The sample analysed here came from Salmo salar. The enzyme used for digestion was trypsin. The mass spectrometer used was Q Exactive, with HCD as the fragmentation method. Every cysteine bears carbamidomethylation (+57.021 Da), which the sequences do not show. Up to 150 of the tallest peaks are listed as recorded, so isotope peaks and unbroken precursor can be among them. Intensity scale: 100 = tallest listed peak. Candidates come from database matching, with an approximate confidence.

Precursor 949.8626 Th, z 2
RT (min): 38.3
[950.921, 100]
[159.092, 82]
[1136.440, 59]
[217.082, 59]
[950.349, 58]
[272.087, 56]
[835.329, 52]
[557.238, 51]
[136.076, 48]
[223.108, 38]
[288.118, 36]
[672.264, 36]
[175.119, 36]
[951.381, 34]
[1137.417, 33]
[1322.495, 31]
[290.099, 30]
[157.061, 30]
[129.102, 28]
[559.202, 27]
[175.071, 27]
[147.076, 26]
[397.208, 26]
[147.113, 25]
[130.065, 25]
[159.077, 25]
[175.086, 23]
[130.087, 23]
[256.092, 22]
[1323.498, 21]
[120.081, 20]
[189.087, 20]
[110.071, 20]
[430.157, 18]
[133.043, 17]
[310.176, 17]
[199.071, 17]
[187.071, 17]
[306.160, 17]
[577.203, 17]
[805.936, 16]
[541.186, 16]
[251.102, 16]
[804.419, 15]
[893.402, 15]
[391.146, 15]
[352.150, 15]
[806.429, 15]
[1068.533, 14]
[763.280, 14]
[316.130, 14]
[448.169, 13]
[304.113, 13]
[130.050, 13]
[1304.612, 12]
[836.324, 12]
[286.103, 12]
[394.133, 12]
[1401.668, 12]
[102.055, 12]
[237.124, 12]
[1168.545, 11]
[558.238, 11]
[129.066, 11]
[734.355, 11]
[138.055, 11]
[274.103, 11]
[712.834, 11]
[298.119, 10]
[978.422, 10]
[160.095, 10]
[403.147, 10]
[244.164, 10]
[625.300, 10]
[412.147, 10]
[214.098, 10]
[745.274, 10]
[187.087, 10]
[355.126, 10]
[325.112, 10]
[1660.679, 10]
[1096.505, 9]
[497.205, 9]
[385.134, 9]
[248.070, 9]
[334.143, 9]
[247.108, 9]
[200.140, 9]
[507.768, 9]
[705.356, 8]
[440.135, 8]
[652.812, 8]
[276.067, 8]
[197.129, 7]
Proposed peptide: SSDTGEWWDYDCSYK
Estimated probability: 99%
Other contenders: none found
Mods: only the fixed ones
Chemical formula: C83H107N19O31S
Calculated monoisotopic mass: 1897.7101 Da
Intensity explained: 57%
Bonds covered: 12 of 14
Neutral mass: 1897.711 Da
Matched peaks: 159.092 imm. W | 1136.440 y8 | 217.082 internal-DT | 272.087 b3-18 | 835.329 y6 | 557.238 y4 | 136.076 imm. Y | 223.108 internal-SY-28 | 288.118 internal-TGE | 672.264 y5 | 290.099 b3 | 157.061 b2-18 | 129.102 y1-18 | 559.202 b6-18 | 175.071 b2 | 147.076 a2 | 397.208 y3 | 147.113 y1 | 159.077 internal-TG | 130.087 y1-17 | 256.092 internal-DTG-18 | 189.087 internal-DT-28 | 430.157 b5-18 | 133.043 imm. C(cam) | 310.176 y2 | 199.071 internal-DT-18 | 187.071 internal-GE | 577.203 b6 | 251.102 internal-SY | 391.146 b4 | 763.280 b7 | 316.130 internal-EW | 448.169 b5 | 304.113 internal-SDT | 286.103 internal-SDT-18 | 102.055 imm. E | 558.238 y4 M+1 | 274.103 internal-DTG | 298.119 internal-EW-18 | 160.095 imm. W M+1 | 403.147 internal-DTGE | 745.274 b7-18 | 248.070 internal-CS | 276.067 internal-DC